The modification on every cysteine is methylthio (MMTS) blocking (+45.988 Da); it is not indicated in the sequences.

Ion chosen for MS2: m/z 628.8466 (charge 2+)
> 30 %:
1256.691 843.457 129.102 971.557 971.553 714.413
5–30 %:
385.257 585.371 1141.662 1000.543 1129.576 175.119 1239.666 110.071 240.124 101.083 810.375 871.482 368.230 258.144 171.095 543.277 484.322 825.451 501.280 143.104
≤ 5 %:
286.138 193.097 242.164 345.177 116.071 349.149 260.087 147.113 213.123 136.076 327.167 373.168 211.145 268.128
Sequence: DGIKEETVPLR
Assignment confidence: high, 99%
Mods: none
Formula: C54H93N15O19
Precursor error: +1.1 ppm
Measured neutral mass: 1255.679 Da
Residues whose order the peaks leave open: G2-I3, P9-L10
Identified fragments:
- 175.12: y1
- 385.26: y3
- 484.32: y4
- 585.37: y5
- 714.41: y6
- 843.46: y7
- 971.55: y8
- 1141.66: y10
- 286.14: b3
- 543.28: b5
- 368.23: y3-NH3
- 825.45: y7-H2O
- 268.13: b3-H2O
- 258.14: a3
- 1256.69: p
- 211.15: internal-PL

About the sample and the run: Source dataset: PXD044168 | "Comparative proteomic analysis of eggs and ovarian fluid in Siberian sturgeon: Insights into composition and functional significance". Taxonomy: Acipenser baerii. The digesting enzyme was trypsin. Acquisition instrument: Orbitrap Exploris 480.